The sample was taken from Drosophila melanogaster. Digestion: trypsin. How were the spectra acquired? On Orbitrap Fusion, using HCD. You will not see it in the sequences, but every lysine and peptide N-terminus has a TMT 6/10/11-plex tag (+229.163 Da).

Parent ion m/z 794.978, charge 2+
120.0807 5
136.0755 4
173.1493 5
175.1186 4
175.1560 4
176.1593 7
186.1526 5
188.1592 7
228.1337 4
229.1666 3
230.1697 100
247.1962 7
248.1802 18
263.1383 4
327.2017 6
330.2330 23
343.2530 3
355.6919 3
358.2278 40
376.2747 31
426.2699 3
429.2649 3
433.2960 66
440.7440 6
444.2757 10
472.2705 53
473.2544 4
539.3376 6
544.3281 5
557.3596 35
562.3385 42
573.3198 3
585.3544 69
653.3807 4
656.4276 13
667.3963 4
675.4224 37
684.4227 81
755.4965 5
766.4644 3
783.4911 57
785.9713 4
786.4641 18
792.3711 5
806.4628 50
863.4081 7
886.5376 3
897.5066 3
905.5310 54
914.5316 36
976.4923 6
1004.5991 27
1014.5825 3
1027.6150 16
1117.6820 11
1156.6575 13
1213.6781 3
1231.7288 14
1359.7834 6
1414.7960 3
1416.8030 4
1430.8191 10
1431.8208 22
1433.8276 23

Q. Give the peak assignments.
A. 376.2747: y1 +K; 433.2960: y2 +G; 562.3385: y3 +E; 675.4224: y4 +L; 806.4628: y5 +M; 905.5310: y6 +V; 1004.5991: y7 +V; 1117.6820: y8 +L; 1231.7288: y9 +N; 358.2278: b1 +Q; 472.2705: b2 +N; 585.3544: b3 +L; 684.4227: b4 +V; 783.4911: b5 +V; 914.5316: b6 +M; 1027.6150: b7 +L; 1156.6575: b8 +E; 1213.6781: b9 +G; 544.3281: y3-H2O; 667.3963: b4-NH3; 766.4644: b5-NH3; 897.5066: b6-NH3; 330.2330: a1; 444.2757: a2; 557.3596: a3; 656.4276: a4; 755.4965: a5; 886.5376: a6; 785.9713: prec-H2O²⁺; 786.4641: prec-NH3²⁺; 228.1337: int. NL; 327.2017: int. NLV; 426.2699: int. NLVV; 230.1697: whole tag

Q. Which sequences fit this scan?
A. QNLVVMLEGK, probability 99%